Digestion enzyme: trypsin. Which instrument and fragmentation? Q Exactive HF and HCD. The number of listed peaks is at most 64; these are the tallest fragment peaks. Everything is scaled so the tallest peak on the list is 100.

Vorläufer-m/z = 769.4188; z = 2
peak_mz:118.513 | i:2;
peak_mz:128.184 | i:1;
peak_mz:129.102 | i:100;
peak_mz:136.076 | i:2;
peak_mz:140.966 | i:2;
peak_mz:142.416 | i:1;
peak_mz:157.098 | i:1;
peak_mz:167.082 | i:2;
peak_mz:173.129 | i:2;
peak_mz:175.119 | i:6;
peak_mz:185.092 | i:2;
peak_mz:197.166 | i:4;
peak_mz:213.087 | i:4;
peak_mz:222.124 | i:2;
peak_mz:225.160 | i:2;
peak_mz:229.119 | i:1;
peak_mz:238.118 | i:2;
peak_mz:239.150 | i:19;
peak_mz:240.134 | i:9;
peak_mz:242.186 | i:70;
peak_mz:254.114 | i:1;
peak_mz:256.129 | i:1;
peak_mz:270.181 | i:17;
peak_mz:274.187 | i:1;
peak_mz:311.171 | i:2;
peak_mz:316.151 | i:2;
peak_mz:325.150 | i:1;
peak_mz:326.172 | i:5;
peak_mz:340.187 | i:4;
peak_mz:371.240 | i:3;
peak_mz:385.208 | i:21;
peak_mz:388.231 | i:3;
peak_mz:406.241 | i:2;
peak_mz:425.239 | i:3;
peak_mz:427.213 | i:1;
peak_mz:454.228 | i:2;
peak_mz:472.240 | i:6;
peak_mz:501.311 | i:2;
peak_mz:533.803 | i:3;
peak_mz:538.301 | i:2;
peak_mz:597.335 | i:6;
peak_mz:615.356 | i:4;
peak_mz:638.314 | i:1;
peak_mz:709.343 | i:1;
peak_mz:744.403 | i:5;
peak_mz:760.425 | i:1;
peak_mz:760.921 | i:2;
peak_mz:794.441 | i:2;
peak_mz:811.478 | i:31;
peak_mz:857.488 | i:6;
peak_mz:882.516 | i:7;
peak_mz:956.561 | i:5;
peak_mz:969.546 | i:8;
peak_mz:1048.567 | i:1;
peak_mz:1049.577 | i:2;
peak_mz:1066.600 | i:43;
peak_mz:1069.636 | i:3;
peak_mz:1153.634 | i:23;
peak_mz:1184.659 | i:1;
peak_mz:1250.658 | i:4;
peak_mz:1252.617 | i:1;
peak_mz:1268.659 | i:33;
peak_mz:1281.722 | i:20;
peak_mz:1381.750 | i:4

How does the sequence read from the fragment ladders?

The neutral mass of the precursor (m/z 769.4188, 2+) is 1536.823 Da.

y series, C-terminal residue first, counted from water plus a proton (19.018):
y1 175.119: +156.101 = R
y2 274.187: +99.068 = V
y3 388.231: +114.044 = N
y4 501.311: +113.080 = L/I
y5 615.356: +114.045 = N
y7 811.478: +196.122 = possibly P + V (order not shown)
y8 882.516: +71.038 = A
y9 969.546: +87.030 = S
y10 1066.600: +97.054 = P
y11 1153.634: +87.034 = S
y12 1268.659: +115.025 = D
y13 1381.750: +113.091 = L/I
Subtract the last y ion from the whole peptide (MH+): 156.08 = V with the terminal +57.02

b series, read from the N-terminus, beginning at a proton (1.007):
b1 157.098: +156.091 = V with the terminal +57.02
b2 270.181: +113.083 = L/I
b3 385.208: +115.027 = D
b4 472.240: +87.032 = S

So far the sequence reads [Carbamidomethyl]-VLDSPSA<gap 196.122>NLNVR, with masses in place of the unread parts. L = Leu or Ile.

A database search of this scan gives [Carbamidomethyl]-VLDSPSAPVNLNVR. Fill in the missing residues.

Gap 196.122 -> PV (196.121)
Whole peptide: calculated 1536.826 Da, measured 1536.823.

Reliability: probable, 85%
Explained peaks:
129.102 → a(1)
242.186 → a(2)
1066.600 → y(10)
1268.659 → y(12)
811.478 → y(7)
1153.634 → y(11)
385.208 → b(3)
270.181 → b(2)
969.546 → y(9)
882.516 → y(8)
472.240 → b(4)
175.119 → y(1)
1381.750 → y(13)
615.356 → y(5)
1250.658 → y(12)-H2O
533.803 → y(10)++
388.231 → y(3)
1049.577 → y(10)-NH3
185.092 → int SP
538.301 → int PVNLN
311.171 → int PVN
167.082 → int SP-H2O
238.118 → int PSA-H2O
406.241 → y(7)++
501.311 → y(4)
454.228 → b(4)-H2O
316.151 → int LDS
638.314 → b(6)-H2O
256.129 → int PSA
229.119 → int LD
157.098 → b(1)
274.187 → y(2)